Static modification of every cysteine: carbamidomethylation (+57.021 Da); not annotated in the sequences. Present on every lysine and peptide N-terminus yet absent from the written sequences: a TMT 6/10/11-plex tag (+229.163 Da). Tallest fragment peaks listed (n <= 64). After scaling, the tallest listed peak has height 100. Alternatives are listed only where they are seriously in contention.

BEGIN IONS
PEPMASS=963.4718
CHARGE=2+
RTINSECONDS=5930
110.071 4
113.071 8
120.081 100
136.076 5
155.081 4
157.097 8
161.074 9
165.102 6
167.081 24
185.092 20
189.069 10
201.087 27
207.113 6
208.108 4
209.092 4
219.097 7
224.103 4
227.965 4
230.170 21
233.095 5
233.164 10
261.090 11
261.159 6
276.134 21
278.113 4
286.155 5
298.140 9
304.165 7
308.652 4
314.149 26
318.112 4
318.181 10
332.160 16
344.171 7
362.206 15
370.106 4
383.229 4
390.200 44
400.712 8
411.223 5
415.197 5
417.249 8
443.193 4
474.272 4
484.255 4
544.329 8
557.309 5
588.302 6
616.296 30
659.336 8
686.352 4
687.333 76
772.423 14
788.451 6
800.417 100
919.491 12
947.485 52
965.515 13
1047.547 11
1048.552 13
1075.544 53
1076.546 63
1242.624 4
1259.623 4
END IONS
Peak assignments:
m/z 219.097: y2 +EA
m/z 390.200: b1 +C
m/z 616.296: b3 +PE
m/z 687.333: b4 +A
m/z 800.417: b5 +L
m/z 947.485: b6 +F
m/z 1075.544: b7 +Q
m/z 1259.623: b9 +PS
m/z 201.087: y2-H2O
m/z 362.206: a1
m/z 588.302: a3
m/z 659.336: a4
m/z 772.423: a5
m/z 919.491: a6
m/z 1047.547: a7
m/z 157.097: internal-PS-CO
m/z 161.074: internal-GM-CO
m/z 167.081: internal-PS-H2O
m/z 185.092: internal-PS
m/z 189.069: internal-GM
m/z 233.095: internal-ME-CO
m/z 233.164: internal-LF-CO
m/z 261.090: internal-ME
m/z 261.159: internal-LF
m/z 276.134: internal-FQ
m/z 298.140: internal-PEA
m/z 314.149: internal-PSF-H2O
m/z 318.112: internal-GME
m/z 318.181: internal-FLG
m/z 332.160: internal-PSF
m/z 411.223: internal-PEAL
m/z 686.352: internal-PEALFQ
m/z 120.081: immonium F
m/z 230.170: whole tag
m/z 1048.552: a7 isotope
m/z 1076.546: b7 isotope
Proposed peptide: CPEALFQPSFLGMEA
Reliability: confident, 99%
PTMs: only the fixed ones; Mass error: +1.3 ppm; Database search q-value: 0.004; From protein: Actin-5C (Act5C, P10987); Protein positions: 258-272; Taxon: Drosophila melanogaster; Order not fixed by the main ion series: P2-E3, P8-S9, F10-M13, E14-A15

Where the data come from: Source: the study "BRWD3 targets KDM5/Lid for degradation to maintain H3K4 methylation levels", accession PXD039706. Taxonomy: Drosophila melanogaster. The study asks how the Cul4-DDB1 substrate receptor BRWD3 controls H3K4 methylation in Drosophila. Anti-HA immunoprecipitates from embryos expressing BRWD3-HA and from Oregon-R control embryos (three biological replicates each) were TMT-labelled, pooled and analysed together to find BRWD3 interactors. The sample: material: embryos; time: 18-24 h after egg laying; extract: anti-HA immunoprecipitation; mixed conditions: BRWD3-HA IP and Oregon-R control IP, 3 replicates each. enzyme=trypsin. Instrument and fragmentation method: Orbitrap Fusion, HCD.